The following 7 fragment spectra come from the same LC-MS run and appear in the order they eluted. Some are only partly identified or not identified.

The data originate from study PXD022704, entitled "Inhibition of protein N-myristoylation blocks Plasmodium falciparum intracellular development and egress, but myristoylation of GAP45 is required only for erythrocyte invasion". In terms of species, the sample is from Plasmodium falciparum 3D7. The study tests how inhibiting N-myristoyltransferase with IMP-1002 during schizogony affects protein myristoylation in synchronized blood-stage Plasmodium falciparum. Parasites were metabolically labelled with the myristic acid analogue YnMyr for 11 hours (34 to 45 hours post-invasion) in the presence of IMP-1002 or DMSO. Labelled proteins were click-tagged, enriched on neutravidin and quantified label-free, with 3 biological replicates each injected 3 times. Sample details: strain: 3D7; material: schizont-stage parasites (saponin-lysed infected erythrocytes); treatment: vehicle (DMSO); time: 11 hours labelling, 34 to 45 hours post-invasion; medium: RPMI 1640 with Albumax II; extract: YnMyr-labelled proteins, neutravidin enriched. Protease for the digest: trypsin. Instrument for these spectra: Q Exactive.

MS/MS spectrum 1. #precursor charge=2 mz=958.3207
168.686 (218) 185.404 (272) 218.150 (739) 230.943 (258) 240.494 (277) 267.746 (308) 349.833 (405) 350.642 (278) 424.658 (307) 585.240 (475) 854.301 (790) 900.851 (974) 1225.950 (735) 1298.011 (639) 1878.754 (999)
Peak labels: no ion series assigned
Best match: not identified

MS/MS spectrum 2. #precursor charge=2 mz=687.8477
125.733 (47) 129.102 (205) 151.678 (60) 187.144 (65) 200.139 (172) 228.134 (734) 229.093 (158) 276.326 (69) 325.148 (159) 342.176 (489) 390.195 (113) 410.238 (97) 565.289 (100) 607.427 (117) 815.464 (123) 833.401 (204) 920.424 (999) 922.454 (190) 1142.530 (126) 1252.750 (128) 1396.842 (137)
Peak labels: [(920.424, "y(8)"), (228.134, "b(2)"), (342.176, "b(3)"), (129.102, "y(1)-H2O"), (833.401, "y(7)"), (200.139, "a(2)"), (325.148, "b(3)-NH3"), (229.093, "NN internal"), (390.195, "y(3)"), (565.289, "y(10)-H2O++")]
Best match: INNISSNIENEK [90%]
Modifications: none
Formula: C56H95N17O23
Backbone bonds with an ion: 5 of 11
Organism: Plasmodium falciparum

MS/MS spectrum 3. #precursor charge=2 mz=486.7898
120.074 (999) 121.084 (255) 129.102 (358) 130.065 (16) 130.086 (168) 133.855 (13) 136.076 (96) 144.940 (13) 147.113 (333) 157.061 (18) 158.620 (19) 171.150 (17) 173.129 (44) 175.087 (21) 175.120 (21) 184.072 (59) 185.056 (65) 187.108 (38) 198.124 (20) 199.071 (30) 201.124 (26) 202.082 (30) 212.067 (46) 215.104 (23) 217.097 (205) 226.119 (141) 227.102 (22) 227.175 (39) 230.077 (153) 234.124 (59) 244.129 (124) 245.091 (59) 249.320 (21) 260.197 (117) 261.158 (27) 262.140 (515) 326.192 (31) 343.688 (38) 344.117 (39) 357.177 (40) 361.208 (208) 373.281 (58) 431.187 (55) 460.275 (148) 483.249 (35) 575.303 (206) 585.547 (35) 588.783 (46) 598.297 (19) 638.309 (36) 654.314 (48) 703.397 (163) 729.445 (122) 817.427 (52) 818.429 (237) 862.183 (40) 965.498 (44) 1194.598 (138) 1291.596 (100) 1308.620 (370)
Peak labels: [(129.102, "y(1)-H2O"), (147.113, "y(1)"), (130.086, "y(1)-NH3"), (226.119, "b(2)-H2O"), (244.129, "b(2)"), (729.445, "y(6)"), (260.197, "y(2)"), (373.281, "y(3)"), (227.102, "b(2)-NH3")]
Best match: KDIENILK [50%]
Apparently also in the isolation window: FNNNFDKDVVDK [z=3] - y(2) 262.140, y(3) 361.208, y(4) 460.275, y(5) 575.303, y(6) 703.397, y(7) 818.429, y(8) 965.498

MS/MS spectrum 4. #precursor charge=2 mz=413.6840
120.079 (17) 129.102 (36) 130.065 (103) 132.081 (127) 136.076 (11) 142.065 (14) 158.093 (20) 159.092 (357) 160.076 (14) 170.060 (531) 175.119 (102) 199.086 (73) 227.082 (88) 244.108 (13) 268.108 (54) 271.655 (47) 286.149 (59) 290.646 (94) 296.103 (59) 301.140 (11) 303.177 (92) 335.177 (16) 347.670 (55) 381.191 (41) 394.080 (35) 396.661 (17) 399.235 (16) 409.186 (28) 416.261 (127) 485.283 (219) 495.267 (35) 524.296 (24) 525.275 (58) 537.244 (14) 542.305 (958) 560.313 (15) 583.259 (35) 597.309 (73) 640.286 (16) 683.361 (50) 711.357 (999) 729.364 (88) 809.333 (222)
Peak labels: no ion series assigned
Best match: no reliable match

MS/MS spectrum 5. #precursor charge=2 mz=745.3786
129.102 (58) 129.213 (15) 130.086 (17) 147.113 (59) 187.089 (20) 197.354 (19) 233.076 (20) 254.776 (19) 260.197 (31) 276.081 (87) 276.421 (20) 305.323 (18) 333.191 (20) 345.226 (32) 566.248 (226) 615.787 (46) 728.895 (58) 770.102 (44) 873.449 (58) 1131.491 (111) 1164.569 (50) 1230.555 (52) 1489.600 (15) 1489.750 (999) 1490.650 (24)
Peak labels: no ion series assigned
Best match: none found

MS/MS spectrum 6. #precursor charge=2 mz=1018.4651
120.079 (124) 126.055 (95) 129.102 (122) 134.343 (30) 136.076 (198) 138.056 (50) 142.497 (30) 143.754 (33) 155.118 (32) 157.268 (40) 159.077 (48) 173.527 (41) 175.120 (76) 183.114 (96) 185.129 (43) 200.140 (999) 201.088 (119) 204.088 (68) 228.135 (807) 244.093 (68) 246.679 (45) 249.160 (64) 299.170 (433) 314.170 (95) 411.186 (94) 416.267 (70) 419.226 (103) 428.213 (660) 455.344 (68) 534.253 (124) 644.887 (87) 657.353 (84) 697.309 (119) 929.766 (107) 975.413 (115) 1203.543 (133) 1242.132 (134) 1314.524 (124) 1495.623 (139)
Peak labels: [(200.140, "a(2)"), (228.135, "b(2)"), (428.213, "b(4)"), (299.170, "b(3)"), (136.076, "imm(Y)"), (1495.623, "y(12)"), (534.253, "y(5)"), (129.102, "y(1)-H2O"), (697.309, "y(6)"), (201.088, "AE internal"), (975.413, "y(8)"), (419.226, "y(4)"), (314.170, "IAE internal"), (411.186, "b(4)-NH3"), (159.077, "AS internal"), (185.129, "IA internal")]
Best match: NIAEIYEDLYDYDNASK [95%]
Modifications: none
Formula: C90H130N20O34
Backbone bonds with an ion: 8 of 16
Organism: Plasmodium falciparum

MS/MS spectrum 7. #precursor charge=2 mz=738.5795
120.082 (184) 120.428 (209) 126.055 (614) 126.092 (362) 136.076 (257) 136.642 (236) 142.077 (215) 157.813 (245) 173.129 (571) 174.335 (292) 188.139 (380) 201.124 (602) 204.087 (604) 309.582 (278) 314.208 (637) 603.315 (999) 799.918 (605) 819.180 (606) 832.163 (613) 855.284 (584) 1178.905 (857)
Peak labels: no ion series assigned
Best match: not identified